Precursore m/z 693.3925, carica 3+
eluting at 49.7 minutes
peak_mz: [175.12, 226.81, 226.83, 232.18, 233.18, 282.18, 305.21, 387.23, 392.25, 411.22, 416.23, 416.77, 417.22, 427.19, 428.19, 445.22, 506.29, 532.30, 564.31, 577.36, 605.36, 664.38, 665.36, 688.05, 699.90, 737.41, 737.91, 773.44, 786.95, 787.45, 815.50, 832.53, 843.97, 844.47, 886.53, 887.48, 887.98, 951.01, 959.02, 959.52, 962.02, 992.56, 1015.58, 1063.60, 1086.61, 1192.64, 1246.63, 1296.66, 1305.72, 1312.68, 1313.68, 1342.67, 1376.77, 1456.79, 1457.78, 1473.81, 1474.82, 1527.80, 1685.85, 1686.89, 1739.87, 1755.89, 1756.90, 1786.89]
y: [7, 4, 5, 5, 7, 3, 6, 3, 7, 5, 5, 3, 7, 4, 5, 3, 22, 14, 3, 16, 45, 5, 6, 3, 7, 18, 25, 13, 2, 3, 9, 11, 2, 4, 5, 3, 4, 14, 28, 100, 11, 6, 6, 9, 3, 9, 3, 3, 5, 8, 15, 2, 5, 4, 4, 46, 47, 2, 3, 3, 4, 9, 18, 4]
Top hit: (+304.21)-SNVPALEAC(+57.02)PQK(+304.21)R [near certain]
Chemical formula: C77[13C]14H154N22[15N]4O26S | Calculated monoisotopic mass: 2077.1599 Da | Error: -2.1 ppm | Intensity explained: 54% | Backbone bonds with an ion: 10 of 12 | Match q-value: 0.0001 | Residues the ladder does not order: P10-K12
Marked peaks: 1474.82 is y10 M+1; 1473.81 is y10; 605.36 is b3; 737.91 is y10++ M+1; 506.29 is b2; 737.41 is y10++; 577.36 is a3; 532.30 is y6++; 773.44 is b5; 832.53 is y4; 815.50 is y4-NH3; 1063.60 is y6; 1192.64 is y7; 392.25 is b1; 175.12 is y1; 1015.58 is b7; 305.21 is tag ion; 992.56 is y5; 1376.77 is y9; 411.22 is PALE internal; 1305.72 is y8; 886.53 is b6; 844.47 is y12++ M+1; 1456.79 is y10-NH3; 787.45 is y11++ M+1; 416.77 is y4++; 1246.63 is b9; 282.18 is PAL internal; 1086.61 is b8; 786.95 is y11++; 843.97 is y12++

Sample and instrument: The digestion used trypsin. The peptides were measured on Orbitrap Fusion Lumos.